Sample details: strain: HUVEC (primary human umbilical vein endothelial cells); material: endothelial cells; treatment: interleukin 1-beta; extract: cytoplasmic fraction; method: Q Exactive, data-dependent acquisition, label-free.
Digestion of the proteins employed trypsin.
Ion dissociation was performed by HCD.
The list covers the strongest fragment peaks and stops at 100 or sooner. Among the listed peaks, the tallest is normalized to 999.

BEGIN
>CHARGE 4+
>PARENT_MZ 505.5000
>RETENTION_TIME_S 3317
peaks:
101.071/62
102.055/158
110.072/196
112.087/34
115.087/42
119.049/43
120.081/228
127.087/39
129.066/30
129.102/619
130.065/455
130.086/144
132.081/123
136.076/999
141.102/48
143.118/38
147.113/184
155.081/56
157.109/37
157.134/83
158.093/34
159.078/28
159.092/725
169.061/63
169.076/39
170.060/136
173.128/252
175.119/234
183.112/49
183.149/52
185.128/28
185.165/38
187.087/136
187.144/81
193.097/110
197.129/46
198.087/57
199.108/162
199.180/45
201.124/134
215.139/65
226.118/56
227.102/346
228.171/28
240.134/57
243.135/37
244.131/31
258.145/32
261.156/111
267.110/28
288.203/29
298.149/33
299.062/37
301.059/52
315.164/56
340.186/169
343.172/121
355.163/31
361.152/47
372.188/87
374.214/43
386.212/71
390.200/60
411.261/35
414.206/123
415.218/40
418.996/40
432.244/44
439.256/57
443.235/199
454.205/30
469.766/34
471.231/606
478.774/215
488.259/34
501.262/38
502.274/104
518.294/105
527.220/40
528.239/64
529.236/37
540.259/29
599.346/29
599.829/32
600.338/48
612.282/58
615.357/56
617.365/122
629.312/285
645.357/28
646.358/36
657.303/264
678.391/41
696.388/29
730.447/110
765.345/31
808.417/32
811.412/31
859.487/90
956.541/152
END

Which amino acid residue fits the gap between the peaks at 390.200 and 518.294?
The observed gap, 128.094, agrees with the residue mass of lysine (K), 128.095.

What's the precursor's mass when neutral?
Result 2017.971 Da; calc: (m/z − 1.00728) × 4.

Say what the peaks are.
* 101.071 = int AG-CO
* 102.055 = immonium E
* 112.087 = immonium R-NH3
* 129.066 = int AG
* 129.102 = y1-H2O
* 130.086 = y1-NH3
* 136.076 = immonium Y
* 147.113 = y1
* 159.092 = immonium W
* 187.087 = y3-NH3²⁺
* 199.108 = int PE-CO
* 215.139 = int EI-CO
* 227.102 = int PE
* 228.171 = int VK
* 240.134 = int KE-H2O
* 243.135 = int EI
* 244.131 = y2-NH3
* 258.145 = int KE
* 261.156 = y2
* 340.186 = int PEI
* 343.172 = b3
* 372.188 = y3-H2O
* 386.212 = a4
* 390.200 = y3
* 414.206 = b4
* 439.256 = int PEIV
* 443.235 = a5
* 454.205 = b5-NH3
* 469.766 = y8-H2O²⁺
* 471.231 = b5
* 478.774 = y8²⁺
* 501.262 = y4-NH3
* 518.294 = y4
* 599.346 = y5-H2O
* 600.338 = y5-NH3
* 617.365 = y5
* 629.312 = a6
* 657.303 = b6
* 696.388 = int PEIVKE
* 730.447 = y6
* 859.487 = y7
* 956.541 = y8

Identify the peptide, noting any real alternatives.
RGEAGWEGGYPEIVKENK
Estimated probability: 90%

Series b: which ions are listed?
b3, b4, b5 and b6.